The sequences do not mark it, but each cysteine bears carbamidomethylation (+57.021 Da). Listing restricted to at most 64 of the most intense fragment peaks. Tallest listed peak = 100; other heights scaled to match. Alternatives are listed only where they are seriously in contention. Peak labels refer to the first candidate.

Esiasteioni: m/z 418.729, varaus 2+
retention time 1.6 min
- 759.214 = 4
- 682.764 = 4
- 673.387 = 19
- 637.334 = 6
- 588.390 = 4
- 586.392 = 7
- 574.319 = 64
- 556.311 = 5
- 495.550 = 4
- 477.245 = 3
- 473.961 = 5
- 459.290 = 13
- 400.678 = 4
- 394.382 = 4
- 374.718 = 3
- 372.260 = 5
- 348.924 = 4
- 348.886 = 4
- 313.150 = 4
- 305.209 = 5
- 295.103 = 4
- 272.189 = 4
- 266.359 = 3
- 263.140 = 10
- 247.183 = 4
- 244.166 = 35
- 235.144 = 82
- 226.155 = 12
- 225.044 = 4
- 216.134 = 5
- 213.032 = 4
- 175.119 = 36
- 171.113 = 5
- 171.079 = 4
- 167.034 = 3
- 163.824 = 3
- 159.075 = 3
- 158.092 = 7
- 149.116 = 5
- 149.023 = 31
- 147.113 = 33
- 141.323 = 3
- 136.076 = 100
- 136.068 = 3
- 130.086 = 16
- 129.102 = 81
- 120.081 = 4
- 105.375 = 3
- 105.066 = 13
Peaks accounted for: y1 (147.113); y2 (244.166); y3 (372.260); y4 (459.290); y5 (574.319); y6 (673.387); b2 (263.140); y1-H2O (129.102); y1-NH3 (130.086); y2-H2O (226.155); y5-H2O (556.311); a2 (235.144); SK internal (216.134); imm. Y (136.076)
Proposed peptide: YVDSKPK
Match confidence: 99%
Alternatives: none close
Calculated mass: 835.4440 Da; Bonds covered: 6 of 6; Neutral mass: 835.443 Da; Order not shown by the fragments: none

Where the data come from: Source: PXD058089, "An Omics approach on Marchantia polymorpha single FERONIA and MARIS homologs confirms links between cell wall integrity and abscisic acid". The analysed material came from Marchantia polymorpha. Thalli with rhizoids ground, urea/DTT extraction, chloroform-methanol precipitation, trypsin digest; pooled library SCX StageTip fractionation; EASY-nLC 1200 C18 nanoLC, Q Exactive Plus, data-dependent Top15 HCD. Protease for the digest: trypsin. Acquisition: HCD on Q Exactive Plus.